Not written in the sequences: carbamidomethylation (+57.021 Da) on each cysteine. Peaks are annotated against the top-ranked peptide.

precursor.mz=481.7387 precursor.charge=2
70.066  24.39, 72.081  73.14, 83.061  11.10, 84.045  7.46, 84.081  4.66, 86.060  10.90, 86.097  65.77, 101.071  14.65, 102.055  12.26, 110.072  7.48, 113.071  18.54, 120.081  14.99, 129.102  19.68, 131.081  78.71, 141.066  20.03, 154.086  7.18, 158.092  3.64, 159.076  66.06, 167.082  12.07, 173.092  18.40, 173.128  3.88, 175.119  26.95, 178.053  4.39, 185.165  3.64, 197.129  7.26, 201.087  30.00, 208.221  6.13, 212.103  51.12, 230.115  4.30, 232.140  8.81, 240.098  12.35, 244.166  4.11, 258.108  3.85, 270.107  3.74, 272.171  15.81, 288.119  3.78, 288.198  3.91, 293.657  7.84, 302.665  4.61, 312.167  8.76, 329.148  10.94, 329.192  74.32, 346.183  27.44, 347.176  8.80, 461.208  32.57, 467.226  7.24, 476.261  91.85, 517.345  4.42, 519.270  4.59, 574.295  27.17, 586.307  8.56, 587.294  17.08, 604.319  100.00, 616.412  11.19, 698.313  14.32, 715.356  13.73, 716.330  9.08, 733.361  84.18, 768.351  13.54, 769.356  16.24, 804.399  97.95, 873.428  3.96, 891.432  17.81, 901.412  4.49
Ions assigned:
* 175.12 = y(1)
* 272.17 = y(2)
* 329.19 = y(3)
* 476.26 = y(4)
* 604.32 = y(5)
* 302.67 = y(5) 2+
* 733.36 = y(6)
* 804.40 = y(7)
* 891.43 = y(8)
* 159.08 = b(2)
* 230.12 = b(3)
* 158.09 = y(1)-NH3
* 312.17 = y(3)-NH3
* 587.29 = y(5)-NH3
* 715.36 = y(6)-H2O
* 716.33 = y(6)-NH3
* 873.43 = y(8)-H2O
* 141.07 = b(2)-H2O
* 212.10 = b(3)-H2O
* 131.08 = a(2)
* 173.09 = internal-AE-CO
* 201.09 = internal-AE
* 240.10 = internal-EQ-H2O
* 258.11 = internal-EQ
* 270.11 = internal-SAE-H2O
* 288.12 = internal-SAE
* 329.15 = internal-AEQ
* 70.07 = imm. P
* 84.05 = imm. E-H2O
* 101.07 = imm. Q
* 102.06 = imm. E
* 120.08 = imm. F
Possible peptides: {"ASAEQFGPR": "99%"}
PTMs: none; Precursor mass error: +1.1 ppm; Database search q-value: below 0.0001; Protein: F420-dependent glucose-6-phosphate dehydrogenase (fgd, A0A9R0NWI9); Protein positions: 8-16; Taxon: Amycolatopsis mediterranei; Measured neutral mass: 961.463 Da; Order taken from the database: none

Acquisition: The sample under study is from Amycolatopsis mediterranei S699. Conditions of this sample: material: cells. Digest: trypsin. The mass spectrometer was Q Exactive.